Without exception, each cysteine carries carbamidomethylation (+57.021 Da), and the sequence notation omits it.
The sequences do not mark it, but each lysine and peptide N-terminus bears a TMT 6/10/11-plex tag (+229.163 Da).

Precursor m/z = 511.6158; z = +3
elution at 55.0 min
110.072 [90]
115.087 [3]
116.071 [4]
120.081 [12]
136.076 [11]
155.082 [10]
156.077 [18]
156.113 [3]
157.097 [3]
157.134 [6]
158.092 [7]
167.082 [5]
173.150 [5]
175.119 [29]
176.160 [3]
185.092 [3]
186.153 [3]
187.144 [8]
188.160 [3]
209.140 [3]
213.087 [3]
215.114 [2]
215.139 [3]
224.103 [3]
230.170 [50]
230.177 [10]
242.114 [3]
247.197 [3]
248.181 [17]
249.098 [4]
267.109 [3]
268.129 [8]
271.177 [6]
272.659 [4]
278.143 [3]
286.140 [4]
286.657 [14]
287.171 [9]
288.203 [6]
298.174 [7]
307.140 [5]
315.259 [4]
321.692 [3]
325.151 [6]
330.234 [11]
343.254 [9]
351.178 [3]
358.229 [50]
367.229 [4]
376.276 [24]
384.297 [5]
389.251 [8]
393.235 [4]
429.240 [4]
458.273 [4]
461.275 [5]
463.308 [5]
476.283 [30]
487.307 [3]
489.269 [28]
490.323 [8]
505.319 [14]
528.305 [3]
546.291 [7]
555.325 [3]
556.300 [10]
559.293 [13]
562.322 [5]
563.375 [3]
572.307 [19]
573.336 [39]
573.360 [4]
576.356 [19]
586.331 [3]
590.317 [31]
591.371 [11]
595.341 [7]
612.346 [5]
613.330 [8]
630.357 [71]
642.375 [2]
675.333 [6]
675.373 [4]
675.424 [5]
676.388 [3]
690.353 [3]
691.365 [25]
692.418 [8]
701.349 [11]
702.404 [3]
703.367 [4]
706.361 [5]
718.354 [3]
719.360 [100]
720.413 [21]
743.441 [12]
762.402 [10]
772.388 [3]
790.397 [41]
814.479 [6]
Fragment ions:
175.119 → y1 +R
288.203 → y2 +I
389.251 → y3 +T
476.283 → y4 +S
573.336 → y5 +P
287.171 → y5²⁺
630.357 → y6 +G
743.441 → y7 +I
814.479 → y8 +A
358.229 → b1 +Q
489.269 → b2 +M
590.317 → b3 +T
719.360 → b4 +E
790.397 → b5 +A
158.092 → y1-NH3
271.177 → y2-NH3
458.273 → y4-H2O
555.325 → y5-H2O
612.346 → y6-H2O
613.330 → y6-NH3
572.307 → b3-H2O
701.349 → b4-H2O
772.388 → b5-H2O
330.234 → a1
461.275 → a2
562.322 → a3
691.365 → a4
762.402 → a5
155.082 → GP internal
157.097 → PS-CO internal
167.082 → PS-H2O internal
185.092 → PS internal
187.144 → TI-CO internal
215.139 → TI internal
224.103 → GPS-H2O internal
242.114 → GPS internal
268.129 → PST-H2O internal
286.140 → PST internal
230.170 → whole tag
What it could be:
  QMTEAIGPSTIR - 99%
PTMs: only the fixed ones; Theoretical neutral mass: 1531.8231 Da; Intensity explained: 59%; Organism: Homo sapiens; Neutral mass: 1531.826 Da

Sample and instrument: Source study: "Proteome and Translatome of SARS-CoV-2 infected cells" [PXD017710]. Organism of origin: Homo sapiens. The sample: run type: fraction series; material: cells; fraction: 4. Proteolytic enzyme: trypsin. For these measurements the instrument was Q Exactive HF and fragmentation was done by HCD.